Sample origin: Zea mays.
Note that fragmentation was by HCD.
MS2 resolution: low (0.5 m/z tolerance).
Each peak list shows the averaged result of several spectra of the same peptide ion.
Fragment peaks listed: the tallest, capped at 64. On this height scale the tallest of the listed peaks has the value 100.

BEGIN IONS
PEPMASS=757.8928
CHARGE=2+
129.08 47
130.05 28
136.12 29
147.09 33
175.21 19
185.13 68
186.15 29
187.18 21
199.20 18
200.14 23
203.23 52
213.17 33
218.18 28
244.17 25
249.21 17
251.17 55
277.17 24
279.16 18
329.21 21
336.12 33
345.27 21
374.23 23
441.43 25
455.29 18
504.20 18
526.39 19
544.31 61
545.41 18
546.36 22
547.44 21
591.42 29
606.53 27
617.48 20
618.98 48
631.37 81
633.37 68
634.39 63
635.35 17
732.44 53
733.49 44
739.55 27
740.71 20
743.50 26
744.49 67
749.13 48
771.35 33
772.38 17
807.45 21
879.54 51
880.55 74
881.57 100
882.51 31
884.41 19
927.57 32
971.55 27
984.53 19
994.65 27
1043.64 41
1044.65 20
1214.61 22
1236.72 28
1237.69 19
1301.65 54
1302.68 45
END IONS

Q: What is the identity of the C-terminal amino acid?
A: Lysine, i.e. K.

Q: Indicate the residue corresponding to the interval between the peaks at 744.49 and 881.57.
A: The gap amounts to 137.08; the matching residue is histidine (H) at residue mass 137.06.

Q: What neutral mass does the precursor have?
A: First m/z − 1.00728, then × 2: 1513.771 Da.

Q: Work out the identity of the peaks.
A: 129.08 [y1-H2O], 147.09 [y1], 200.14 [y2-H2O], 218.18 [y2], 251.17 [a2], 279.16 [b2], 329.21 [y3-NH3], 336.12 [b3], 441.43 [y8^2], 504.20 [b5-NH3], 544.31 [y5], 545.41 [y5+i], 618.98 [y12^2], 631.37 [y6], 744.49 [y7], 749.13 [precursor-H2O^2], 771.35 [b7], 772.38 [b7+i], 881.57 [y8], 882.51 [y8+i], 884.41 [b8], 971.55 [b9], 994.65 [y9], 1236.72 [y12], 1237.69 [y12+i]

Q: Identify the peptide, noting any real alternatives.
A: FMGANIHLSPTQAK, 99%